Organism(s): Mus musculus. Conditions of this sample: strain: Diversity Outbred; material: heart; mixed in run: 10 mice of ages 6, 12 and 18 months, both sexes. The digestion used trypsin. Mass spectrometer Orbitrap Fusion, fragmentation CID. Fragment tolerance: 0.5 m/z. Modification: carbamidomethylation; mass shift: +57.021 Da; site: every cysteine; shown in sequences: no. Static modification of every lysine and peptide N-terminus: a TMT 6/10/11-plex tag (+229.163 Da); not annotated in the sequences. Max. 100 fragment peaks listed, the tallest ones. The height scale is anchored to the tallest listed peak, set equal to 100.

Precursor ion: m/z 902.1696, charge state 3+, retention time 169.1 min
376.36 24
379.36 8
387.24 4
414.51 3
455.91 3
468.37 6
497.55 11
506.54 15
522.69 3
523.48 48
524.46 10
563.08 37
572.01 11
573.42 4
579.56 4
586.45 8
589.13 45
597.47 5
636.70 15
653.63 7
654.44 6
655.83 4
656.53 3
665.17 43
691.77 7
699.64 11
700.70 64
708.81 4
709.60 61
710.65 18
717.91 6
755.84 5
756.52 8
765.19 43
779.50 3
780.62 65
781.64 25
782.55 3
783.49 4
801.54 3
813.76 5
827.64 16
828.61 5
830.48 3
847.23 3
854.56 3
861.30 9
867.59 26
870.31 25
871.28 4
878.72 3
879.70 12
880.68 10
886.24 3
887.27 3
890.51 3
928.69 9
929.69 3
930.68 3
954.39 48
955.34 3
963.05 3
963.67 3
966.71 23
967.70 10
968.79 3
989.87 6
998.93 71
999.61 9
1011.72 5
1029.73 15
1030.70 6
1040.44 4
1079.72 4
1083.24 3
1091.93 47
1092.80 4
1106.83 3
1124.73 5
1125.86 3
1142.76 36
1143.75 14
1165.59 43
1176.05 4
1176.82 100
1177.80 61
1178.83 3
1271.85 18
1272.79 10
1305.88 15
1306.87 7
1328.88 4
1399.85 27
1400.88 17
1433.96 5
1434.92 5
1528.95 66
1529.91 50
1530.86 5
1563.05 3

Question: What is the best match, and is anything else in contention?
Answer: EVQLQTTIEGAEPISVAWFK
Reliability: very strong
Alternative assignments: none close

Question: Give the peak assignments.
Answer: y1 = 376.36 | y2 = 523.48 | y3 = 709.60 | y4 = 780.62 | y5 = 879.70 | y6 = 966.71 | y7 = 1079.72 | y8 = 1176.82 | y8 2+ = 589.13 | y9 = 1305.88 | y11 = 1433.96 | y12 = 1563.05 | b3 = 586.45 | b4 = 699.64 | b5 = 827.64 | b6 = 928.69 | b7 = 1029.73 | b8 = 1142.76 | b8 2+ = 572.01 | b9 = 1271.85 | b9 2+ = 636.70 | b10 = 1328.88 | b10 2+ = 665.17 | b11 = 1399.85 | b11 2+ = 700.70 | b12 = 1528.95 | b12 2+ = 765.19 | b14 2+ = 870.31 | b17 2+ = 998.93 | b18 2+ = 1091.93 | b19 2+ = 1165.59 | b7-H2O = 1011.72 | b14-H2O 2+ = 861.30 | b16-H2O 2+ = 954.39 | y2 isotope = 524.46 | y3 isotope = 710.65 | y4 isotope = 781.64 | b5 isotope = 828.61 | b6 isotope = 929.69 | y6 isotope = 967.70 | b7 isotope = 1030.70 | b8 isotope = 1143.75 | y8 isotope = 1177.80 | b9 isotope = 1272.79 | y9 isotope = 1306.87 | b11 isotope = 1400.88 | y11 isotope = 1434.92 | b12 isotope = 1529.91

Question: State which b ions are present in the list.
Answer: b3, b4, b5, b6, b7, b8, b9, b10, b11, b12, b14, b17, b18 and b19.

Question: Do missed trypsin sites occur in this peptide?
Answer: None.